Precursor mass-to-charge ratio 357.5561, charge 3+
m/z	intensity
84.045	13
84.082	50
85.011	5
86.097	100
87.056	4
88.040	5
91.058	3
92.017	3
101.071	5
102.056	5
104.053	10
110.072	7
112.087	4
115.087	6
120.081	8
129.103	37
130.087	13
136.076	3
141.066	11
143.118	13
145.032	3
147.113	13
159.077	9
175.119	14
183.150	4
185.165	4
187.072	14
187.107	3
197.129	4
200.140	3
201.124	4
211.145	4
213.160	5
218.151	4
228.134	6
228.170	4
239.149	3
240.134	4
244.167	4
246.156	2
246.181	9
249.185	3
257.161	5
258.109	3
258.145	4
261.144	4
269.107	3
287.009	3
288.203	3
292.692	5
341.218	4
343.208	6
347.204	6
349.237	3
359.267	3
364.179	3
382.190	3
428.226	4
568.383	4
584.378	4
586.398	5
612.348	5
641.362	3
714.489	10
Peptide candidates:
#1 ADAVKQVLVK | 0.99
Modifications: none; Chemical formula: C48H87N13O14; Precursor error: -2.9 ppm; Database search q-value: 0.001; Precursor neutral mass: 1069.646 Da
Interpreted peaks:
  84.045 Q-NH3 immonium
  84.082 K-NH3 immonium
  86.097 L/I immonium
  88.040 D immonium
  101.071 Q immonium
  129.103 y1-H2O
  130.087 y1-NH3
  147.113 y1
  159.077 a2
  187.072 b2
  228.170 y2-H2O
  246.181 y2
  258.109 b3
  341.218 int. QVL
  349.237 y6-NH3++
  359.267 y3
  586.398 y5
  714.489 y6

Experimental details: The proteins were cleaved with trypsin. Run on Q Exactive HF, fragmented with HCD.